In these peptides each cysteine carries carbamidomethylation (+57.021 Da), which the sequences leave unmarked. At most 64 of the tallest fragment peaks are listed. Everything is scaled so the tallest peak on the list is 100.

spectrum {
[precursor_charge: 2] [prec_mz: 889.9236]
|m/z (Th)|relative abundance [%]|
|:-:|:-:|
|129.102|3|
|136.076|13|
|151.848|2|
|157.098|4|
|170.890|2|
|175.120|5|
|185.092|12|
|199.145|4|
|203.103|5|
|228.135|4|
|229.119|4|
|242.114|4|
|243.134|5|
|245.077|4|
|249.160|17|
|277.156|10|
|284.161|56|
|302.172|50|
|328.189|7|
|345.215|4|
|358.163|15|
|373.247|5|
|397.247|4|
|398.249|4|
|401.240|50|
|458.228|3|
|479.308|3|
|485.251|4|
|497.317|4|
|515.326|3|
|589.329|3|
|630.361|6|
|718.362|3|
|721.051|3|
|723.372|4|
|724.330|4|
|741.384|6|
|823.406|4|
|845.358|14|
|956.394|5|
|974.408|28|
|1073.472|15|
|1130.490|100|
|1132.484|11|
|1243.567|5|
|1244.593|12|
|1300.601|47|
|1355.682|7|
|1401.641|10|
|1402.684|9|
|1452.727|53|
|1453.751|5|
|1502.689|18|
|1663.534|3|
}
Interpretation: LYTTGIGVECAEFYR
Estimated confidence: very high, 99%
Other candidates: none in contention
Monoisotopic mass: 1777.8345 Da
Matched intensity: 47%
Bond coverage: 10 of 14
From protein: Uncharacterized protein LOC113500661 isoform X1 (LOC113500661, A0A7E5W9K7)
Position in protein: 125-139
Species: Trichoplusia ni
Neutral mass: 1777.833 Da
Residues whose order the peaks leave open: L1-Y2, C10-E12, F13-Y14
Assignments: {"GV-CO internal": 129.102, "immonium Y": 136.076, "GV internal": 157.098, "y1+": 175.120, "TT-H2O internal": 185.092, "TT internal": 203.103, "GIG internal": 228.135, "VE internal": 229.119, "a2+": 249.160, "b2+": 277.156, "y3+": 485.251, "y6+": 845.358, "y7-H2O+": 956.394, "y7+": 974.408, "y8+": 1073.472, "y9+": 1130.490, "y10+": 1243.567, "y11+": 1300.601, "y12+": 1401.641, "y13+": 1502.689}

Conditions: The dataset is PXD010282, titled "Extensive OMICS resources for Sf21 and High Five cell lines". The study's record names Spodoptera frugiperda and Trichoplusia ni. The sample: strain: High Five; material: cells; extract: tryptic peptides, high pH reversed-phase prefractionated; method: MaxQuant Andromeda peak list, HCD FTMS. The digestion used trypsin. The software merged each recognised isotope cluster into one peak at charge 1.